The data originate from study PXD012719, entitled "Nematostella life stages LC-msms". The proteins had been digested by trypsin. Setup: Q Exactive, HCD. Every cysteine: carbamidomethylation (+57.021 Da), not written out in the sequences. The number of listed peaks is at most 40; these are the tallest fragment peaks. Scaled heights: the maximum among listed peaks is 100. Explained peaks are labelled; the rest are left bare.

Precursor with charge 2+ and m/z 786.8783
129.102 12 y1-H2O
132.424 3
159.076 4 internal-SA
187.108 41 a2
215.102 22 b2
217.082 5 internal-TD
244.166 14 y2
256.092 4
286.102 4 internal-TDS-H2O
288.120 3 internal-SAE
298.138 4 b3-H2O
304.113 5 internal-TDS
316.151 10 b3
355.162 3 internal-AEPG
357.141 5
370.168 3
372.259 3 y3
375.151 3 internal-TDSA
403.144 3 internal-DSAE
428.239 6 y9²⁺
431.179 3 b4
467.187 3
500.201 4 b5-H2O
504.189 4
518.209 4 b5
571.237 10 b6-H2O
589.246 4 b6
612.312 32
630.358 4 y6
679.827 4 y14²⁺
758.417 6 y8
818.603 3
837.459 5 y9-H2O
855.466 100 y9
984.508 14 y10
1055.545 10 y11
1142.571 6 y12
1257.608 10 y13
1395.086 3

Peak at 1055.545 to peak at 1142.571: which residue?
Peak-to-peak difference 87.026; matches serine (S), residue mass 87.032.

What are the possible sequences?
{"DVTDSAEPGASGNKPK": "very high, 99%"}

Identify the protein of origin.
BTB domain-containing protein (NEMVEDRAFT_v1g167625, A7S880), residues 177 to 192.

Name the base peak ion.
The m/z 855.466 peak is y9, meaning the last 9 residues (PGASGNKPK), charge 1+.

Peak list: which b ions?
b2, b3, b4, b5 and b6.

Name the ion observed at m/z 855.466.
m/z 855.466 is y9: the last 9 residues (PGASGNKPK), charge 1+.